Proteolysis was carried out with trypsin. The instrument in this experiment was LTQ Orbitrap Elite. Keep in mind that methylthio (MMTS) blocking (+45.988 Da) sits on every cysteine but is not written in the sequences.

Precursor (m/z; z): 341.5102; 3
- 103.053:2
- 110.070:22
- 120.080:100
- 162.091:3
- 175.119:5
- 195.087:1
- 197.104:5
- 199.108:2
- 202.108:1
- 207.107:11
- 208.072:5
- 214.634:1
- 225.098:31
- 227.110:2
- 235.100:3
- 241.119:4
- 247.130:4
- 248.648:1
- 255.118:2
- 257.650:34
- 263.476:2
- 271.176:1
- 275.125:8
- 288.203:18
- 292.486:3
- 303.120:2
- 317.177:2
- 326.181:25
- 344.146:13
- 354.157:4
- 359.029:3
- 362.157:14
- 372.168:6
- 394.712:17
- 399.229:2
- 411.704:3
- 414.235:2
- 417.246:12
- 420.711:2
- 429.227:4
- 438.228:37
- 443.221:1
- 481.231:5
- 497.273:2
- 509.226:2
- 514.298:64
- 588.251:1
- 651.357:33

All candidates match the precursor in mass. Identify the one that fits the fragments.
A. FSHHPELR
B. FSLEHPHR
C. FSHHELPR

Best fit: A

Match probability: 0.99
Peak labels:
* 120.080 = Imm-F
* 514.298 = y4
* 438.228 = y7 2+
* 257.650 = y4 2+
* 651.357 = y5
* 225.098 = internal-SH
* 326.181 = y5 2+
* 110.070 = Imm-H
* 288.203 = y2
* 394.712 = y6 2+
* 362.157 = internal-SHH
* 344.146 = internal-SHH-H2O
* 417.246 = y3
* 275.125 = internal-HH
* 372.168 = b3
* 197.104 = internal-SH-CO
* 175.119 = y1
* 481.231 = a4
* 354.157 = b3-H2O
* 247.130 = internal-HH-CO
* 429.227 = y7-H2O 2+
* 292.486 = y7 3+
* 497.273 = y4-NH3
* 255.118 = b4 2+
* 263.476 = y6 3+
* 509.226 = b4
* 317.177 = y5-H2O 2+
* 248.648 = y4-H2O 2+
* 271.176 = y2-NH3